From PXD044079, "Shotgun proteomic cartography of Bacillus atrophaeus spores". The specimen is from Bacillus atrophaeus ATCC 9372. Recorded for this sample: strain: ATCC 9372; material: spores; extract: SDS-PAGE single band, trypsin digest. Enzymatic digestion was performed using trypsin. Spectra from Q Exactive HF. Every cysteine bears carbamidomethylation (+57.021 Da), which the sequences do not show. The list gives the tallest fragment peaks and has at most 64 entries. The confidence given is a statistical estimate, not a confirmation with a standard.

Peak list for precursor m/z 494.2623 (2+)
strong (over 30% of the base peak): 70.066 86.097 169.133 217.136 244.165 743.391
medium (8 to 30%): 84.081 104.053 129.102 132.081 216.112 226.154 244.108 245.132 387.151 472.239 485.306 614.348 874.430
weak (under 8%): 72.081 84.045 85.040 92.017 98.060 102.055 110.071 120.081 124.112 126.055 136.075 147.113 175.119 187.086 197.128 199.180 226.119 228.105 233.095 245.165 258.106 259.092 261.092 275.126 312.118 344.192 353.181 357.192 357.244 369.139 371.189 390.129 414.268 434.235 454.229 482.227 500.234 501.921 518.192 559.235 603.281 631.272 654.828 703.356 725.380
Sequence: LMEEAGIPK, very high, 99%
Modifications: none | Formula: C43H74N10O14S | Calculated monoisotopic mass: 986.5107 Da | Error: -0.6 ppm | Organism: Bacillus atrophaeus | Neutral mass: 986.510 Da | Residues the ladder does not order: none
Assigned peaks:
86.097 → L/I immonium
244.165 → y2
217.136 → a2
743.391 → y7
70.066 → P immonium
129.102 → y1-H2O
245.132 → b2
226.154 → y2-H2O
874.430 → y8
84.081 → K-NH3 immonium
104.053 → M immonium
485.306 → y5
614.348 → y6
387.151 → int EEAG
147.113 → y1
261.092 → int ME
725.380 → y7-H2O
631.272 → b6
102.055 → E immonium
84.045 → E-H2O immonium
371.189 → int EAGI
233.095 → int ME-CO
414.268 → y4
357.244 → y3
259.092 → int EE
603.281 → a6
390.129 → int MEE
258.106 → int EAG